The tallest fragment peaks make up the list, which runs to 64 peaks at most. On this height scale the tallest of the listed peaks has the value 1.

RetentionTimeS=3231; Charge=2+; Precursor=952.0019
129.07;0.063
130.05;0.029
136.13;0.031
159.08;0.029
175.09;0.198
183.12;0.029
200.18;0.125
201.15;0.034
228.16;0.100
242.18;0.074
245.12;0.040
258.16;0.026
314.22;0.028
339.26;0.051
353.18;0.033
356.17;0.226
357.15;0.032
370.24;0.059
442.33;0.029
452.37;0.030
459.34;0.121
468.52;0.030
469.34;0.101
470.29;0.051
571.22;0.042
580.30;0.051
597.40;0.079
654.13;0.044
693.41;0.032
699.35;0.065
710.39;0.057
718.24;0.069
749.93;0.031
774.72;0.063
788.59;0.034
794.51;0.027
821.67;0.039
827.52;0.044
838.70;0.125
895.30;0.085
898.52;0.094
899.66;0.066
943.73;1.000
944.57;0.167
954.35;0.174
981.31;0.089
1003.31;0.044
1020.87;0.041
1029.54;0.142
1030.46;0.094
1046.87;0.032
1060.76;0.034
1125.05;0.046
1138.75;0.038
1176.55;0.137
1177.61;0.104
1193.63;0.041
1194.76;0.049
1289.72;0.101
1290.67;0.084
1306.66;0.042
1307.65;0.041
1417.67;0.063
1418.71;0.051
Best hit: NLQLQLFMAQQEQRR (0.99)
Modified residues: none
Chemical formula: C81H135N27O24S
Explained intensity: 50%
Bond coverage: 8 of 14
Protein: NEDD4-binding protein 3 (N4bp3, Q8C7U1)
Species: Mus musculus
Precursor neutral mass: 1901.989 Da
Fragment ions:
ion	m/z
y1	175.09
y3	459.34
y9	1193.63
y10	1306.66
y13 2+	838.70
y14 2+	895.30
b2	228.16
b3	356.17
b4	469.34
b5	597.40
b6	710.39
y2-NH3	314.22
y3-NH3	442.33
y5-NH3	699.35
y6-NH3	827.52
y7-NH3	898.52
y8-NH3	1029.54
y9-NH3	1176.55
y10-NH3	1289.72
y11-NH3	1417.67
b3-NH3	339.26
b4-NH3	452.37
b5-NH3	580.30
b6-NH3	693.41
a2	200.18
b3 isotope	357.15
y7-NH3 isotope	899.66
y8-NH3 isotope	1030.46
y9-NH3 isotope	1177.61
y10-NH3 isotope	1290.67
y10 isotope	1307.65
y11-NH3 isotope	1418.71

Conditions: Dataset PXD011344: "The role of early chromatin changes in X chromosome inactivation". Sample organism: Mus musculus. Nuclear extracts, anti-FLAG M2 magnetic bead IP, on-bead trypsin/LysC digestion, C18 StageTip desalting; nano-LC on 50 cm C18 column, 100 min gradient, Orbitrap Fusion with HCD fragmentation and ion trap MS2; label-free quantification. Conditions of this sample: strain: TX1072 female embryonic stem cell line or derived clone; material: embryonic stem cell nuclear extract; extract: anti-FLAG immunoprecipitation, on-bead digest. Protease used: trypsin. The mass spectrometer used was Orbitrap Fusion, with HCD as the fragmentation method. Fragment m/z values are accurate only to about 0.5.